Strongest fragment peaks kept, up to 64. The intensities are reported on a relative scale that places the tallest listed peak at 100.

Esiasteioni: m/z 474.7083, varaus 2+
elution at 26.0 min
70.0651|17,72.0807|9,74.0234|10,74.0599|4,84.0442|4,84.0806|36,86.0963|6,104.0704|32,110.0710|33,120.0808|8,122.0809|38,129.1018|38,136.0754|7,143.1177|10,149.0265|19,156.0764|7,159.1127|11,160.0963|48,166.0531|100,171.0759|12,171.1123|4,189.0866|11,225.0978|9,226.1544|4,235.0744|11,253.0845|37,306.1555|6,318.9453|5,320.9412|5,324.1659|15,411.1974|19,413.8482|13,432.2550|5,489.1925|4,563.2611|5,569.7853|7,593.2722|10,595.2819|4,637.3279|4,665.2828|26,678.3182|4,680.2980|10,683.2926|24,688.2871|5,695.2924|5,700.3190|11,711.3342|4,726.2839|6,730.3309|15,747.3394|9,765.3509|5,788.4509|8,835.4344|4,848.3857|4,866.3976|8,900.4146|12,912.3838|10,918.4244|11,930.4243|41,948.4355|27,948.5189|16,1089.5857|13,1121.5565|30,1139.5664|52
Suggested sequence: SVHSPSTSM[Oxidation] [secure]
Formula: C37H61N11O16S
Error: +0.2 ppm
Intensity explained: 29%
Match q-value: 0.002
Source protein: Cyclin-dependent kinase 2-associated protein 1 (CDK2AP1, O14519)
Position in protein: 21-29
Precursor neutral mass: 947.402 Da
Order not fixed by the main ion series: S1-H3, P5-S6
Peak assignments: {"y1": 166.05, "y2": 253.08, "immonium H": 110.07, "b4": 411.20, "immonium P": 70.07, "b3": 324.17, "y2-H2O": 235.07, "a2": 159.11, "y2-CH4SO": 189.09, "immonium V": 72.08, "b3-H2O": 306.16, "b8-H2O": 765.35, "immonium T": 74.06, "b7-H2O": 678.32, "b6": 595.28}

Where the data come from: Species in the dataset: Homo sapiens and Human immunodeficiency virus 1. Conditions of this sample: strain: CD4.221-C*12:02; material: B lymphoblastoid cells; treatment: HIV-1 NL4-3 infection; genotype: virus wild type; time: 3 days post infection; extract: HLA class I peptides (W6/32 immunoprecipitation); fraction: even fraction pool. Which protease was used? None; the peptides were measured undigested. Instrument of acquisition: Q Exactive HF.